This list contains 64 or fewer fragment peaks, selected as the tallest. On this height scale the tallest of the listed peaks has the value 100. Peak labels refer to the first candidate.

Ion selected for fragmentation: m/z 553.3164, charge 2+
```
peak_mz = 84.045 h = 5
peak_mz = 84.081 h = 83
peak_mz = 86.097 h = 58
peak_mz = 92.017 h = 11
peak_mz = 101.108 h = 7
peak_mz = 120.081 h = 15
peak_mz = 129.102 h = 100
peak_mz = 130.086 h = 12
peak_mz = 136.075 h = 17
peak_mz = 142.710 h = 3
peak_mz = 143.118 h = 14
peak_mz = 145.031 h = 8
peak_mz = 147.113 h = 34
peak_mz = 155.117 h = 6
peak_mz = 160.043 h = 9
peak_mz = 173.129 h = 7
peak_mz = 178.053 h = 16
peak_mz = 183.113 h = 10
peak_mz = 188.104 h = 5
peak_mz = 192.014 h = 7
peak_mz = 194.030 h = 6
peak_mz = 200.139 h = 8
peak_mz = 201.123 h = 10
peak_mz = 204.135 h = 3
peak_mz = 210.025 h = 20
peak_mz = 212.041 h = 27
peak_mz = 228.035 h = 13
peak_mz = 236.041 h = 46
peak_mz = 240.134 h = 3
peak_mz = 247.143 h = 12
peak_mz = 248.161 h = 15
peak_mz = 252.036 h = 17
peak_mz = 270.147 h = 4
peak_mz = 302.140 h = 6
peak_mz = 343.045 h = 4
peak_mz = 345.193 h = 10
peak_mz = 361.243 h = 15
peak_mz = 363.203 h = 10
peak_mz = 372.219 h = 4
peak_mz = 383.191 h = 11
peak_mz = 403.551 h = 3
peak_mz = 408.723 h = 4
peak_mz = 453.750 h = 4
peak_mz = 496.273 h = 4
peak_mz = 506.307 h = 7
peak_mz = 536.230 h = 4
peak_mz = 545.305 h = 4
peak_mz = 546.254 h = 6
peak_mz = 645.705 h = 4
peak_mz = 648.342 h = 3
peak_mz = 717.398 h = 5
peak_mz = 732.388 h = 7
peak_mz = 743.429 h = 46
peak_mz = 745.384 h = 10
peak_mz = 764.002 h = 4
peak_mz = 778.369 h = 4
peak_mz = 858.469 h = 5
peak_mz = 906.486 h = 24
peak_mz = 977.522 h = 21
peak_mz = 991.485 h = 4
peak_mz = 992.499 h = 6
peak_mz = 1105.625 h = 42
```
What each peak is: 84.081 is immonium K-NH3, 86.097 is immonium L/I, 101.108 is a1, 129.102 is y1-H2O, 130.086 is y1-NH3, 136.075 is immonium Y, 147.113 is y1, 183.113 is b2-NH3, 200.139 is b2, 248.161 is y2, 345.193 is b3-H2O, 361.243 is y3, 363.203 is b3, 372.219 is y7 2+, 383.191 is PDAV internal, 453.750 is y8 2+, 496.273 is PDAVI internal, 743.429 is y7, 745.384 is b7, 858.469 is b8, 906.486 is y8, 977.522 is y9, 1105.625 is precursor
Leading candidate: KAYPDAVITK
Confidence in the match: 0.99
Other contenders: none
Formula: C51H84N12O15
Calculated monoisotopic mass: 1104.6179 Da
Error: +0.3 ppm
Cleavages seen: 6 of 9
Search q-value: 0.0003
Order not shown by the fragments: P4-V7

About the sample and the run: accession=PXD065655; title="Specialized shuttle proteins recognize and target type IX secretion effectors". The analysed material came from Flavobacterium johnsoniae. Cells cross-linked with DSSO, lysed in DDM, anti-GFP agarose pull-down, short SDS-PAGE stacking, in-gel trypsin digest; nanoLC C18 50 cm, Q Exactive Plus, data-dependent top-10 HCD, label-free quantification. Conditions of this sample: strain: CJ1827 (streptomycin-resistant derivative of ATCC 17061); material: cell lysate; medium: Casitone Yeast Extract (CYE); extract: anti-GFP co-immunoprecipitation after DSSO cross-linking. enzyme=trypsin. Acquired on Q Exactive Plus. Note that fragments of known charge are reported as if singly charged.